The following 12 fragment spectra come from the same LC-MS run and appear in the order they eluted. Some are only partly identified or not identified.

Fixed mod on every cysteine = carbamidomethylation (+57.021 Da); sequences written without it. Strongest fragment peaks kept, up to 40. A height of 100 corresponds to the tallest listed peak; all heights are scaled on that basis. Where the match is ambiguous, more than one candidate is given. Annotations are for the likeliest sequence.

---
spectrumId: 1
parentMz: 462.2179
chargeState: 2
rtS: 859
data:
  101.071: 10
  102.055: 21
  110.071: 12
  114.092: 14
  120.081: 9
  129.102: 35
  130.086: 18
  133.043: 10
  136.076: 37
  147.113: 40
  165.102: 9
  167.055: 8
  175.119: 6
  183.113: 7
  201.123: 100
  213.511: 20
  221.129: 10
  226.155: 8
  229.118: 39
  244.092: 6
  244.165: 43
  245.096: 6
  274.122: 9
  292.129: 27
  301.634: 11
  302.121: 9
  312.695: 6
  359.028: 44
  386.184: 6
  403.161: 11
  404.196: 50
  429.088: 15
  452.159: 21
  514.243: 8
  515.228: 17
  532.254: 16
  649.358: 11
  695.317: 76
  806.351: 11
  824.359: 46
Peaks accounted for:
147.113: y1 +K
244.165: y2 +P
404.196: y3 +C
532.254: y4 +Q
695.317: y5 +Y
824.359: y6 +E
229.118: b2 +VE
129.102: y1-H2O
130.086: y1-NH3
226.155: y2-H2O
386.184: y3-H2O
514.243: y4-H2O
515.228: y4-NH3
806.351: y6-H2O
201.123: a2
292.129: int YQ
452.159: int YQC
101.071: Imm-Q
102.055: Imm-E
133.043: Imm-C(cam)
136.076: Imm-Y
Best hit: VEYQCPK (0.99)
Mods: only the fixed ones; Bond coverage: 6 of 6

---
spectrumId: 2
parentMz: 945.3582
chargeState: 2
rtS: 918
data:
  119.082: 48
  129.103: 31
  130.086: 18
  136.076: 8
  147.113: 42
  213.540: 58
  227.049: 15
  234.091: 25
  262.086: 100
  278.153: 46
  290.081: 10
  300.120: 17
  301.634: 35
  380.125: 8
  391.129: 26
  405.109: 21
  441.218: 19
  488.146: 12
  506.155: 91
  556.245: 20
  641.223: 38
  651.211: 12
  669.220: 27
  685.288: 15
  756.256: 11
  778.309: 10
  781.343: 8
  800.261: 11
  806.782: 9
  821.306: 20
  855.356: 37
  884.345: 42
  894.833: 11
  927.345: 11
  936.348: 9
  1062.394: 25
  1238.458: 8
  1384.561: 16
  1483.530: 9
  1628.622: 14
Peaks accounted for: nothing assigned
Best hit: not identified

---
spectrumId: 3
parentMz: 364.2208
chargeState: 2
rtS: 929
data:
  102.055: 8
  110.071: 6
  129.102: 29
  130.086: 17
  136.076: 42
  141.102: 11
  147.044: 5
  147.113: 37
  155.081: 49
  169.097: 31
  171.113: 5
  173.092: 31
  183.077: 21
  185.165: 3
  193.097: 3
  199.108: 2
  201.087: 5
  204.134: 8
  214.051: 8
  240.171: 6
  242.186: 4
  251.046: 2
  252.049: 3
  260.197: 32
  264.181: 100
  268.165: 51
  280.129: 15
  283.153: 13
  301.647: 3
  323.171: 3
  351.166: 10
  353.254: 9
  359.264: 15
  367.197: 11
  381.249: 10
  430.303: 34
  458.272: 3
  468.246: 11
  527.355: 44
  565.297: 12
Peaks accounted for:
147.113: y1 +K
260.197: y2 +I
359.264: y3 +V
430.303: y4 +A
527.355: y5 +P
264.181: y5^2
201.087: b2 +EA
468.246: b5 +PAV
129.102: y1-H2O
130.086: y1-NH3
242.186: y2-H2O
183.077: b2-H2O
280.129: b3-H2O
351.166: b4-H2O
102.055: a1
173.092: a2
141.102: int AP-CO
169.097: int AP
171.113: int AV
268.165: int PAV
381.249: int PAVI
Best hit: EAPAVIK (0.90)
Mods: none; Bond coverage: 5 of 6

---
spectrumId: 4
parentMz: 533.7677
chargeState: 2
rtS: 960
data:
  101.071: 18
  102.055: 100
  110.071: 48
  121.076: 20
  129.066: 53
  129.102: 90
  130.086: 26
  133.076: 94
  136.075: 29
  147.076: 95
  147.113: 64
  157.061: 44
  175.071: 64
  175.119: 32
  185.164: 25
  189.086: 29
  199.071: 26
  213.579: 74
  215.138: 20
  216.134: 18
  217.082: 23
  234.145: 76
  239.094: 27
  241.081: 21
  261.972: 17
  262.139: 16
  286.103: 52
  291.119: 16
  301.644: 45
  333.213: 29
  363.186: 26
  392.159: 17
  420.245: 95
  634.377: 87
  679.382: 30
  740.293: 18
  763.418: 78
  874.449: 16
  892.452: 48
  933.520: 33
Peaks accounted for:
147.113: y1 +K
234.145: y2 +S
333.213: y3 +V
420.245: y4 +S
634.377: y6 +TI
763.418: y7 +E
892.452: y8 +E
175.071: b2 +SS
129.102: y1-H2O
130.086: y1-NH3
216.134: y2-H2O
874.449: y8-H2O
157.061: b2-H2O
286.103: b3-H2O
147.076: a2
189.086: int SE-CO
199.071: int SE-H2O
215.138: int TI
217.082: int SE
102.055: Imm-E
Best hit: SSEETISVSK (0.99)
Mods: none; Bond coverage: 7 of 9

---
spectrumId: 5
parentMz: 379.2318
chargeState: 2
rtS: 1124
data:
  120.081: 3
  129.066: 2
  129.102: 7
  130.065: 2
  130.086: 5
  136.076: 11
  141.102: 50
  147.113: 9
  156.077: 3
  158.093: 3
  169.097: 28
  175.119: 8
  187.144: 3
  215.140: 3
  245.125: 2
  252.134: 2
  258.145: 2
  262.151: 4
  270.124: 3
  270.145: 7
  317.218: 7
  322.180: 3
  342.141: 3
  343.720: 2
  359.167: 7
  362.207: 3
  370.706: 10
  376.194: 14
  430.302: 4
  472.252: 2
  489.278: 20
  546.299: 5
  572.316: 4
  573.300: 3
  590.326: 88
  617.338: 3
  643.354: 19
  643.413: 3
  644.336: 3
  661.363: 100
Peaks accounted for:
147.113: y1 +K
317.218: y3 +GI
430.302: y4 +I
643.413: y7 +GGV
129.102: y1-H2O
130.086: y1-NH3
Best hit: NGGVIGIK (0.80)

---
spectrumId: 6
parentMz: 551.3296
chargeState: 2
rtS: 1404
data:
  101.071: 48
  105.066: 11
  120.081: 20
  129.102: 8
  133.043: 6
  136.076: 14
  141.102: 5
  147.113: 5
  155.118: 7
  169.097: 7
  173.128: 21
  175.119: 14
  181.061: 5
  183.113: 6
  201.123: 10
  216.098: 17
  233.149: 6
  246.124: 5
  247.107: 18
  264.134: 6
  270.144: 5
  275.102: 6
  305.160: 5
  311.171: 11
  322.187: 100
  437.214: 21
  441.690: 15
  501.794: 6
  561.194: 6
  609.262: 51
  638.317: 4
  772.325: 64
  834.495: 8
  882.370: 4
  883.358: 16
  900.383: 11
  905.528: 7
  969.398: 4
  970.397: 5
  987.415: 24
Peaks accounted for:
147.113: y1 +K
834.495: y8
905.528: y9 +A
501.794: y10^2 +P
129.102: y1-H2O
Best hit: VPATVSSTVLK (0.80)

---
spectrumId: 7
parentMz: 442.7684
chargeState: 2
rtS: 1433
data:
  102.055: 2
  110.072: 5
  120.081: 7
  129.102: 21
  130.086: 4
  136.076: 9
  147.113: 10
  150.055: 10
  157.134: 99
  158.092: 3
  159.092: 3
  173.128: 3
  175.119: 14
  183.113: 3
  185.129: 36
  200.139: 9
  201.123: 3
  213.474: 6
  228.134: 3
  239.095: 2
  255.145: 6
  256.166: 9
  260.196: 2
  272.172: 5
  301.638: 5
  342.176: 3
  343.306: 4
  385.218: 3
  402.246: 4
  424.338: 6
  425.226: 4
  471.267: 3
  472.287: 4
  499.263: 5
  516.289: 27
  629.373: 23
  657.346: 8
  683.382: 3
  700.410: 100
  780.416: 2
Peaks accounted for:
175.119: y1 +R
402.246: y3 +NL
516.289: y4 +N
629.373: y5 +I
700.410: y6 +A
185.129: b2 +AI
256.166: b3 +A
158.092: y1-NH3
385.218: y3-NH3
499.263: y4-NH3
683.382: y6-NH3
157.134: a2
200.139: int IN-CO
228.134: int IN
342.176: int INN
Best hit: AIAINNLR (0.90)
Mods: none; Bond coverage: 5 of 7

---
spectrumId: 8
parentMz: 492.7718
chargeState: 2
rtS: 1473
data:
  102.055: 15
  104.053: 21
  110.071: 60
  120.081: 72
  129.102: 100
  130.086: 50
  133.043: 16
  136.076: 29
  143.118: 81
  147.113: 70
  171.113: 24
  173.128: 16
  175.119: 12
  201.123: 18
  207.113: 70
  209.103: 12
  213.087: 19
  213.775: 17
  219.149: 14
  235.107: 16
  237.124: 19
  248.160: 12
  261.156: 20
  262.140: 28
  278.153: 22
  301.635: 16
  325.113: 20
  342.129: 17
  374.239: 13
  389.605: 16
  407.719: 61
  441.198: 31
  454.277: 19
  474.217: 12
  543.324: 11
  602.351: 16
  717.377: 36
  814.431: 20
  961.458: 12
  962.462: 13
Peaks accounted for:
147.113: y1 +K
261.156: y2 +N
374.239: y3 +I
602.351: y5 +EV
717.377: y6 +D
814.431: y7 +P
407.719: y7^2
171.113: b2 +GI
129.102: y1-H2O
130.086: y1-NH3
143.118: a2
342.129: int PDE
441.198: int PDEV
102.055: Imm-E
Best hit: GIPDEVINK (0.95)
Mods: none; Bond coverage: 6 of 8

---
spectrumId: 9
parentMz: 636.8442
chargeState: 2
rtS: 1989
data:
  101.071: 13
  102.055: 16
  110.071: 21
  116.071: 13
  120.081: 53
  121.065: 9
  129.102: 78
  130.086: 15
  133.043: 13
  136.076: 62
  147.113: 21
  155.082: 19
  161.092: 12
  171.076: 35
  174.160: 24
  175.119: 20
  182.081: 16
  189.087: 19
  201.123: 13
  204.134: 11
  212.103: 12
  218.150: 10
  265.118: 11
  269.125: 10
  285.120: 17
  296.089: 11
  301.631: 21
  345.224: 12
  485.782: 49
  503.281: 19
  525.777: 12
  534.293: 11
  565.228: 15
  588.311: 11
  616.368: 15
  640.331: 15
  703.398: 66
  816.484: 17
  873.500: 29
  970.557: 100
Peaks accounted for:
147.113: y1 +K
218.150: y2 +A
503.281: y5 +GDI
616.368: y6 +I
703.398: y7 +S
816.484: y8 +I
873.500: y9 +G
970.557: y10 +P
485.782: y10^2
189.087: b2 +ST
129.102: y1-H2O
130.086: y1-NH3
201.123: y2-NH3
534.293: y11-NH3^2
171.076: b2-H2O
285.120: b3-H2O
161.092: a2
155.082: int PG
212.103: int NP
269.125: int NPG
Best hit: STNPGISIGDIAK (0.99)
Mods: none; Bond coverage: 9 of 12

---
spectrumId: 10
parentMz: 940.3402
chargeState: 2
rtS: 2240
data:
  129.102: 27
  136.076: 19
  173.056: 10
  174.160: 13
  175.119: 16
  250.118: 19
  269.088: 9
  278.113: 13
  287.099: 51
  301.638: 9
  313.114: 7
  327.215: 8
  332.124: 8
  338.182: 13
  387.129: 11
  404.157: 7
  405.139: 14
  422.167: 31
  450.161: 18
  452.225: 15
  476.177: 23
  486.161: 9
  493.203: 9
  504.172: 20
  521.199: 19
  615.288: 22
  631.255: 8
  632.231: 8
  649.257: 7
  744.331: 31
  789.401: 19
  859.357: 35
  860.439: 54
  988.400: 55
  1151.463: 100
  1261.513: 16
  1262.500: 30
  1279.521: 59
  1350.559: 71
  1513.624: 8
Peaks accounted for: nothing assigned
Best hit: no confident match

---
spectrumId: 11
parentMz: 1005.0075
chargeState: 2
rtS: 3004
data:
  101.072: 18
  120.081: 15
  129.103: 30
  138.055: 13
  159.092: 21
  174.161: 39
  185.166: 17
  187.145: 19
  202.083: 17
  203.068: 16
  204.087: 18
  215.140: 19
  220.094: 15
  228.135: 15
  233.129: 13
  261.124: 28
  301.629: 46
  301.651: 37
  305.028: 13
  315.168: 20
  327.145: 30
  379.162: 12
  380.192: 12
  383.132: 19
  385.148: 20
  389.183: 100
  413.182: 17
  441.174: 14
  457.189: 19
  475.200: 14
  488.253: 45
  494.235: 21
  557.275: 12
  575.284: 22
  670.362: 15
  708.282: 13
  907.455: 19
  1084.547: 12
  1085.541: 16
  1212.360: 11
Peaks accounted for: nothing assigned
Best hit: unidentified

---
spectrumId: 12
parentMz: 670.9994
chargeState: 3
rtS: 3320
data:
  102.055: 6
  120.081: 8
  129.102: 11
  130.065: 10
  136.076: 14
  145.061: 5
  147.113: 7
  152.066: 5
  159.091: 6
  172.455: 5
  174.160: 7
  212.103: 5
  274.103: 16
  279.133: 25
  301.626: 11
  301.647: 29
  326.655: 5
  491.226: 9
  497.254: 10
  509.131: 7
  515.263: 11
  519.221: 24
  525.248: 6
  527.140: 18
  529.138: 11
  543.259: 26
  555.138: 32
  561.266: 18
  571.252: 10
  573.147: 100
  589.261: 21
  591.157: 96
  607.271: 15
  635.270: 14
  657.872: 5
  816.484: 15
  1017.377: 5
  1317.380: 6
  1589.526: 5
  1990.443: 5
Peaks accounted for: nothing assigned
Best hit: unidentified

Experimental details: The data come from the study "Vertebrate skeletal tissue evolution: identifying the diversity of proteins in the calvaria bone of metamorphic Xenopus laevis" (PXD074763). Material from Xenopus laevis was analysed. Recorded for this sample: material: calvaria bone (frontoparietal); time: stage NF60 (metamorphic tadpole). Protease: trypsin. Instrument: Q Exactive HF-X (fragmentation by HCD).